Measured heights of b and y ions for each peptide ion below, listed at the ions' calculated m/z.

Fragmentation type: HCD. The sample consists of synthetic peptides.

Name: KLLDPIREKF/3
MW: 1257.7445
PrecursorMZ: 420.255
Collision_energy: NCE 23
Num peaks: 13
166.086 10 y1
242.186 1 b2
294.181 1 y2
395.235 100 y6 2+
452.748 6 y7 2+
470.297 27 b4
483.293 2 b8 2+
509.290 26 y8 2+
547.340 9 b9 2+
565.832 36 y9 2+
579.325 2 y4
789.462 7 y6
904.489 4 y7

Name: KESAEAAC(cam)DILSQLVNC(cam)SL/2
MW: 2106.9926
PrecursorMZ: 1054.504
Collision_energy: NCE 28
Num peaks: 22
132.102 20 y1
219.134 16 y2
258.145 14 b2
379.165 63 y3
493.208 100 y4
545.257 29 b5
592.276 43 y5
616.294 40 b6
687.331 37 b7
702.327 33 b13 2+
705.360 32 y6
758.869 45 b14 2+
833.419 16 y7
847.361 17 b8
865.425 22 b16 2+
920.451 28 y8
945.440 55 b17 2+
1075.472 52 b10
1188.557 73 b11
1275.589 21 b12
1403.647 22 b13
1516.731 22 b14

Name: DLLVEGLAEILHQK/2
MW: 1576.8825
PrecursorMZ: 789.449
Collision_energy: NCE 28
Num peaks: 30
147.113 5 y1
229.118 59 b2
275.171 12 y2
342.202 100 b3
412.230 29 y3
441.271 31 b4
476.285 1 y8 2+
504.795 2 y9 2+
525.314 18 y4
569.317 12 y10 2+
570.313 11 b5
618.851 31 y11 2+
627.335 11 b6
638.398 12 y5
675.393 33 y12 2+
731.935 5 y13 2+
740.419 10 b7
767.441 21 y6
811.456 7 b8
838.478 43 y7
940.499 8 b9
951.562 12 y8
1008.584 62 y9
1053.583 6 b10
1137.626 76 y10
1166.667 3 b11
1236.695 32 y11
1303.726 6 b12
1349.779 5 y12
1431.784 3 b13

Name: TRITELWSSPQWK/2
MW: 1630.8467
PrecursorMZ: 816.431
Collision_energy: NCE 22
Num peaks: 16
147.113 39 y1
333.192 62 y2
558.303 100 y4
601.330 29 b5
631.314 30 y10 2+
645.336 20 y5
714.414 40 b6
732.367 45 y6
743.378 40 b12 2+
900.494 28 b7
918.447 31 y7
987.526 33 b8
1031.531 39 y8
1074.558 72 b9
1299.669 62 b11
1485.749 20 b12

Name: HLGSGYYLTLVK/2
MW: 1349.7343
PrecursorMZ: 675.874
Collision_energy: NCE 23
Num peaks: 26
147.113 10 y1
246.181 9 y2
251.150 100 b2
308.172 4 b3
359.265 4 y3
395.204 4 b4
446.222 1 b8 2+
452.225 1 b5
460.313 3 y4
496.745 6 b9 2+
553.287 4 b10 2+
573.397 1 y5
602.822 5 b11 2+
607.345 4 y11 2+
615.289 2 b6
736.460 1 y6
778.352 2 b7
891.436 3 b8
899.524 2 y7
956.545 5 y8
992.484 5 b9
1043.577 4 y9
1100.599 85 y10
1105.568 9 b10
1204.636 9 b11
1213.683 19 y11

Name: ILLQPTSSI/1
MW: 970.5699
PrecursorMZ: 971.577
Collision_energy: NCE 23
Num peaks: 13
227.175 6 b2
306.166 1 y3
340.259 4 b3
407.214 1 y4
468.318 14 b4
504.266 100 y5
565.371 2 b5
632.325 14 y6
666.419 5 b6
745.409 8 y7
753.451 9 b7
840.483 11 b8
858.493 1 y8

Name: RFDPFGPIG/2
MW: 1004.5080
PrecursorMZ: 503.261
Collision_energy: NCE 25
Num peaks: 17
189.123 1 y2
286.176 11 y3
304.177 1 b2
332.166 2 b5 2+
343.198 7 y4
360.677 10 b6 2+
409.203 20 b7 2+
419.204 7 b3
465.745 2 b8 2+
490.266 1 y5
516.257 2 b4
587.319 2 y6
663.325 20 b5
702.346 1 y7
720.346 100 b6
817.399 1 b7
930.483 1 b8

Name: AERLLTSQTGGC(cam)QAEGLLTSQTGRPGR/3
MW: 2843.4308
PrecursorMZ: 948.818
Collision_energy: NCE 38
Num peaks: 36
175.119 62 y1
201.087 35 b2
271.662 13 y5 2+
329.193 100 y3
357.188 34 b3
429.731 16 y8 2+
470.272 15 b4
480.254 12 y9 2+
536.797 16 y10 2+
583.356 41 b5
621.849 67 y12 2+
643.363 13 y6
684.404 30 b6
686.371 13 y13 2+
721.889 15 y14 2+
737.359 13 b14 2+
771.422 28 y7
771.436 28 b7
858.454 28 y8
894.445 12 y17 2+
899.495 47 b8
922.955 15 y18 2+
943.475 67 b18 2+
959.502 28 y9
973.479 27 y19 2+
1000.542 26 b9
1057.564 27 b10
1081.024 28 y21 2+
1114.585 45 b11
1131.548 28 y22 2+
1188.090 22 y23 2+
1244.632 22 y24 2+
1258.630 13 b24 2+
1274.616 18 b12
1402.674 12 b13
1602.754 13 b15

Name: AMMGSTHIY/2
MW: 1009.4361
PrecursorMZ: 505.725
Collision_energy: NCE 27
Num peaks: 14
182.081 17 y1
203.085 44 b2
295.165 2 y2
334.125 2 b3
391.147 1 b4
404.687 13 y7 2+
432.224 9 y3
470.207 5 y8 2+
533.272 4 y4
620.304 8 y5
677.325 63 y6
716.285 2 b7
808.366 100 y7
939.406 2 y8